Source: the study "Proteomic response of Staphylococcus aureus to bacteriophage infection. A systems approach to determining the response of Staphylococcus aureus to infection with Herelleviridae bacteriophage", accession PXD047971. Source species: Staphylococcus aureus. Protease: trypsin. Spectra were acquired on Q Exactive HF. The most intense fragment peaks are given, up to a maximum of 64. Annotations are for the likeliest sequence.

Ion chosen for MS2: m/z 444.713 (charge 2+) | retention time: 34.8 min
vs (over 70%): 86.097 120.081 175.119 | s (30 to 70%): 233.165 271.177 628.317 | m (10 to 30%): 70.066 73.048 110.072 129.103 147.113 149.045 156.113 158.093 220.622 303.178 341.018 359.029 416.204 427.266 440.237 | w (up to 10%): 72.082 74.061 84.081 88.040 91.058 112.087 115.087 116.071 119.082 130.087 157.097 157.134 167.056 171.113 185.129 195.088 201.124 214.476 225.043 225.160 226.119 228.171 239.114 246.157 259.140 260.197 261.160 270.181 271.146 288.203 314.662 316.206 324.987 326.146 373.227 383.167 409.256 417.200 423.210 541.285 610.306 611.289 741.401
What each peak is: 175.119: y1, 246.157: y2, 158.093: y1-NH3, 88.040: a1, 86.097: imm L/I, 112.087: imm R-NH3
Best candidate: DNANDLAR
Match confidence: more likely than not